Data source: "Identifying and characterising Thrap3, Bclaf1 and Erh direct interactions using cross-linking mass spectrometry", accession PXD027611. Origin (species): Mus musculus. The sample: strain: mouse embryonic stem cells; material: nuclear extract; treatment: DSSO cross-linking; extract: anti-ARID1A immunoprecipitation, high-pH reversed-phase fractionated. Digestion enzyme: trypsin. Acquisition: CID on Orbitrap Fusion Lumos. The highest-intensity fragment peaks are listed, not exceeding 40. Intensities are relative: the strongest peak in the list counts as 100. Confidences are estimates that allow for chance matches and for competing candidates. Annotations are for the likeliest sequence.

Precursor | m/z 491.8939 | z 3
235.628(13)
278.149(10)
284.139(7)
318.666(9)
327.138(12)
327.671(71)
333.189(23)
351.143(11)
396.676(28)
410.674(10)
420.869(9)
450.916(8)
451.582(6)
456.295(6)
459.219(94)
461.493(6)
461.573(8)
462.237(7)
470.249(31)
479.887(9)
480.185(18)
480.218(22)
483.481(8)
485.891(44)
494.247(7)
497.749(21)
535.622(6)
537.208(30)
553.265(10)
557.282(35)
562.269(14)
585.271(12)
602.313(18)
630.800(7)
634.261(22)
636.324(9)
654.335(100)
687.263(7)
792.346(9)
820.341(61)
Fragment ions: 333.19 y3 | 470.25 y4 | 235.63 y4++ | 557.28 y5 | 654.34 y6 | 327.67 y6++ | 497.75 y9++ | 562.27 y10++ | 630.80 y11++ | 420.87 y11+++ | 351.14 b3 | 480.19 b4 | 537.21 b5 | 634.26 b6 | 820.34 b7 | 410.67 b7++ | 636.32 y6-H2O | 318.67 y6-H2O++ | 553.27 y10-H2O++ | 792.35 a7 | 485.89 p-H2O+++ | 284.14 internal-PW
Proposed peptide: (fo)-ANHEGPWPSHGTR
ID confidence: 75%
Next best: something unlisted (prob. 25%)